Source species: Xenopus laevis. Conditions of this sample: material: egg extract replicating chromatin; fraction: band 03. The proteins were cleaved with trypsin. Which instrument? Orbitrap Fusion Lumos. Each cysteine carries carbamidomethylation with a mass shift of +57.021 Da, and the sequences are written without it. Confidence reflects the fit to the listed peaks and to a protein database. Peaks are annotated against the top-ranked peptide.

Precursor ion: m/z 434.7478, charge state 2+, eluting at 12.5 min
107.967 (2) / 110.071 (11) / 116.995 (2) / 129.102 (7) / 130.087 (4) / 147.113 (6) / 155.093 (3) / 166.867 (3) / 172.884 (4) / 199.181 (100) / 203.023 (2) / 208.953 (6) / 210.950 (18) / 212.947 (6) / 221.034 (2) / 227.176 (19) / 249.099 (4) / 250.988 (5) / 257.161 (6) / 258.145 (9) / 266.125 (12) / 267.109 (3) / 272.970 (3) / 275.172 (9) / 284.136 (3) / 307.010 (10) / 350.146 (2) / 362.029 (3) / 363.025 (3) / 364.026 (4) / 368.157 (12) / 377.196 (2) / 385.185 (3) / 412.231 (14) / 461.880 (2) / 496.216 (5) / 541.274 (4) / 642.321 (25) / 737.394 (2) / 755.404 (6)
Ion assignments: imm. H 110.07; y1-18 129.10; y1-17 130.09; y1 147.11; a2 199.18; b2 227.18; internal EH-18 249.10; y2-18 257.16; y2-17 258.15; internal HQ 266.13; internal EH 267.11; y2 275.17; internal TEH-18 350.15; internal TEH 368.16; y3 412.23; internal TEHQ 496.22; y4 541.27; y5 642.32; y6-18 737.39; y6 755.40
Proposed peptide: LLTEHQK [very high]
Modified residues: none; Formula: C38H65N11O12; Theoretical neutral mass: 867.4814 Da; Observed mass: 867.481 Da